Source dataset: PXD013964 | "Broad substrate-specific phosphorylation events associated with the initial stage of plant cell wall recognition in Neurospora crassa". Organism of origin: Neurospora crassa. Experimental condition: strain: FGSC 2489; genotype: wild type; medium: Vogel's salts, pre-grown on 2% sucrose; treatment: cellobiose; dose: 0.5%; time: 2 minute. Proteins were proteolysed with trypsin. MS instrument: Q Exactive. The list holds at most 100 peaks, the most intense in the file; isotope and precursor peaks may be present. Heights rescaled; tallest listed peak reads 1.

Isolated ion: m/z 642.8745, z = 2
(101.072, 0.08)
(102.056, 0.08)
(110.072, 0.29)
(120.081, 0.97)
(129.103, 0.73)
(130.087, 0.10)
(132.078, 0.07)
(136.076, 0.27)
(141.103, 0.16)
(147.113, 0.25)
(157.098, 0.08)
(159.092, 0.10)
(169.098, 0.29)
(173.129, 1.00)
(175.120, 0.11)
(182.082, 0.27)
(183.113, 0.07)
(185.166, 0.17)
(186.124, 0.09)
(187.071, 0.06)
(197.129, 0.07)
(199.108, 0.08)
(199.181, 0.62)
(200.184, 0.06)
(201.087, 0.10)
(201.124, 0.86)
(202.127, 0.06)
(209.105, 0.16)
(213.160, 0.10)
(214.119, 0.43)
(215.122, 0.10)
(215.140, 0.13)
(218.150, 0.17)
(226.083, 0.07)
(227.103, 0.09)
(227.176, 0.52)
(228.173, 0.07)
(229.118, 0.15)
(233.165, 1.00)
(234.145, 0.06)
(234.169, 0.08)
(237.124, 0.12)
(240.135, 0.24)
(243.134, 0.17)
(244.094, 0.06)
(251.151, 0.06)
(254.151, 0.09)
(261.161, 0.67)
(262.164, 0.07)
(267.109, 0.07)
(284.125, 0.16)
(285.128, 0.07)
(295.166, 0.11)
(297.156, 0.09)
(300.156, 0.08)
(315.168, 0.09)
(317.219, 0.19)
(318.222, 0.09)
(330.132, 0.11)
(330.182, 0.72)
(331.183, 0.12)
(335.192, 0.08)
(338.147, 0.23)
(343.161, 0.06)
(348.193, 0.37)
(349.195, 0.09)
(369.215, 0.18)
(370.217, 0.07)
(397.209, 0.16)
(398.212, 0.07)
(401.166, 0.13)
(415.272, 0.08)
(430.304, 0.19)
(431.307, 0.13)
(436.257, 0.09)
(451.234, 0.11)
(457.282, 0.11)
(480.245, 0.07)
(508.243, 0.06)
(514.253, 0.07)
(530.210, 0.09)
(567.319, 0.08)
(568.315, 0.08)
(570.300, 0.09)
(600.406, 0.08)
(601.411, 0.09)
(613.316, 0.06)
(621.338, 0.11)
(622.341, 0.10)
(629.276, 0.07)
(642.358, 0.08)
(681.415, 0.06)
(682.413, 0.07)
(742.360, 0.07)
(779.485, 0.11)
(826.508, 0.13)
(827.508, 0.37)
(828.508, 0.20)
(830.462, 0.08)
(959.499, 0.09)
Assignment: ILVEAAEEIVKA (confidence 0.99)
Molecular formula: C58H101N13O19
Error: +0.6 ppm
Matched intensity: 16%
Residues whose order the peaks leave open: A5-E8, K11-A12
Labelled peaks:
imm. E: 102.056
a2: 199.181
a2 isotope: 200.184
y2-NH3: 201.124
y2-NH3 isotope: 202.127
y2: 218.150
b2: 227.176
y3: 317.219
y4: 430.304
y8: 830.462
y9: 959.499